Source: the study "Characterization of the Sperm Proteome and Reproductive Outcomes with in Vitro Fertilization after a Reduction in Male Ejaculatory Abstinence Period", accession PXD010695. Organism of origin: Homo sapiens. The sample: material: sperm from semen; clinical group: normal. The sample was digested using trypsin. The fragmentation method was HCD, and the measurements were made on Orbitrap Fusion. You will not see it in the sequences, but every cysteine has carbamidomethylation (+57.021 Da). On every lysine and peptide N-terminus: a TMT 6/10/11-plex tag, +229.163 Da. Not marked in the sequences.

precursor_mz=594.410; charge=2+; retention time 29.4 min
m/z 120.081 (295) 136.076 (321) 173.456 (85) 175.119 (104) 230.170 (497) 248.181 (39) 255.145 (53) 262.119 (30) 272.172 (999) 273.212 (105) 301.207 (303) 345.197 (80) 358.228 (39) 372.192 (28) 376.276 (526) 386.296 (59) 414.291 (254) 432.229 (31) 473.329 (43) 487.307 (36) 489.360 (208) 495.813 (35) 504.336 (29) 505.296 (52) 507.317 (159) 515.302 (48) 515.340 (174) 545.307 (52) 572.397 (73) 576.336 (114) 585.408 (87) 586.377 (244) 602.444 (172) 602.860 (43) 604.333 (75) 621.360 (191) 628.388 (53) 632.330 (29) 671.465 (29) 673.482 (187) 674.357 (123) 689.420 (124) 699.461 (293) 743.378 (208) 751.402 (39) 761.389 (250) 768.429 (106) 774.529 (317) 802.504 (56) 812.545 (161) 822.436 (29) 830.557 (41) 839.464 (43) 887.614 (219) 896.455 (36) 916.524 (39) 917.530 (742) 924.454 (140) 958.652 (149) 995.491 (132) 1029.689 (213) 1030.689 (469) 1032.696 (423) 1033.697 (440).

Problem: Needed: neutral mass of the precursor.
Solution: 1186.805 Da, the result of (m/z minus 1.00728) times 2.

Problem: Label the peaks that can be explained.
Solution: y1 = 376.28, intact tag = 230.17, y5 = 774.53, b1 = 301.21, b5 = 699.46, b2 = 414.29, b4 = 586.38, y6 = 887.61, y2 = 489.36, y4 = 673.48, b3 = 515.34, y3 = 602.44, b6 = 812.55, a1 = 273.21, precursor-H2O^2+ = 585.41, a2 = 386.30, a5 = 671.47

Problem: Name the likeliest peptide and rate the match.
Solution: ALTALLK
Assignment confidence: good, 95%